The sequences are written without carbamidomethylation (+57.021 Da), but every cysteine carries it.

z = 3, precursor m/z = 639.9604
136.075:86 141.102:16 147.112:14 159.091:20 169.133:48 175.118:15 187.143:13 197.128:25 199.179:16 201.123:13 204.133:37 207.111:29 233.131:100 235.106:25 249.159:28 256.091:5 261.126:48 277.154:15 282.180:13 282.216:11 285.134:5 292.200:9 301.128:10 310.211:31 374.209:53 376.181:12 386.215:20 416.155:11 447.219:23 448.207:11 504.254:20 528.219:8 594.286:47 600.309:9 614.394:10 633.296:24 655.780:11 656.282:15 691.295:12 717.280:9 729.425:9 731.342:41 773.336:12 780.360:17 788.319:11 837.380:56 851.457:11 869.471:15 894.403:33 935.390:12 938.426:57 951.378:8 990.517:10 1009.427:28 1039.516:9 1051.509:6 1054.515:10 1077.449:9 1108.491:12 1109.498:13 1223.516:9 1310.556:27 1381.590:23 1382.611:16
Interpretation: M(+15.99)LIYASDVDYHFAGDGK
Confidence in the match: 99%
Monoisotopic mass: 1916.8615 Da
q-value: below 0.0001
Source protein: Integrin beta (MEDL_52080, A0A8S3UF43)
Taxon: Mytilus edulis
Observed mass: 1916.859 Da
Order not shown by the fragments: M1-L2, G14-D15
Ions assigned:
ion	m/z
a2	233.131
Y immonium	136.075
b3	374.209
b2	261.126
y6	594.286
y7	731.342
y2	204.133
y8	894.403
b3-CH4SO	310.211
internal-YA-CO	207.111
internal-IY-CO	249.159
y9	1009.427
y12	1310.556
internal-YA	235.106
b2-CH4SO	197.128
y5	447.219
y13	1381.590
internal-IY	277.154
y12^2 isotope	656.282
y1	147.112
y10 isotope	1109.498
y10	1108.491
y4	376.181
y13^2	691.295
y12^2	655.780
internal-DYH	416.155
internal-YH	301.128
y11	1223.516
internal-HF	285.134

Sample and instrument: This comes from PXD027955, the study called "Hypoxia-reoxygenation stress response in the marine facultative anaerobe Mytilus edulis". The sample was prepared from Mytilus edulis. Digestion: trypsin. Instrument | Q Exactive.